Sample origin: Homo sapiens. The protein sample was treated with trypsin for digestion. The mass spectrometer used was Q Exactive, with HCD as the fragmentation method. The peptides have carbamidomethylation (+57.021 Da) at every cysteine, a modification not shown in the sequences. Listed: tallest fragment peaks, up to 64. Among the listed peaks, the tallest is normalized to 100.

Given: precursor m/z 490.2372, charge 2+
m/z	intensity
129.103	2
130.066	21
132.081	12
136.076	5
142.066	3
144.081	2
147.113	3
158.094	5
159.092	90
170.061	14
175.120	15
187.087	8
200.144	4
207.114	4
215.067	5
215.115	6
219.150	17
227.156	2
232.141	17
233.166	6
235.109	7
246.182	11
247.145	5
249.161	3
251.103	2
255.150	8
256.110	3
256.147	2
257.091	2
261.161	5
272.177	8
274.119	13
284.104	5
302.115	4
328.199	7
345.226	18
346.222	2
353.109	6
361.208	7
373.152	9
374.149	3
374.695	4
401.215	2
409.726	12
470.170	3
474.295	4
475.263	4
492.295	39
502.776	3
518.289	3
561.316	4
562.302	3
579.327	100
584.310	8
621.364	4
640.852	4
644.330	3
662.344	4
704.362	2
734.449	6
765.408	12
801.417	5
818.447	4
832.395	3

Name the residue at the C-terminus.
Arginine, written R.

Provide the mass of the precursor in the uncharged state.
Result 978.460 Da; calc: (m/z − 1.00728) × 2.

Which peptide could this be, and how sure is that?
[+42.0106]-GDWSFLGR (confidence 0.99)

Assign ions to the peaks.
579.327 (y5), 159.092 (W immonium), 492.295 (y4), 345.226 (y3), 232.141 (y2), 175.120 (y1), 274.119 (internal WS), 765.408 (y6), 373.152 (a3), 328.199 (y3-NH3), 235.109 (internal SF), 233.166 (internal FL-CO), 215.115 (y2-NH3), 261.161 (internal FL), 215.067 (b2), 158.094 (y1-NH3), 561.316 (y5-H2O), 302.115 (internal DW), 207.114 (internal SF-CO), 374.695 (y6-NH3^2), 256.110 (internal WS-H2O), 562.302 (y5-NH3), 470.170 (b4-H2O)
Probably mixed in: FVIFLDVK, charge 2, m/z 490.80; its peaks: 147.113 (y1), 246.182 (y2), 247.145 (b2), 361.208 (y3), 474.295 (y4), 621.364 (y5), 734.449 (y6)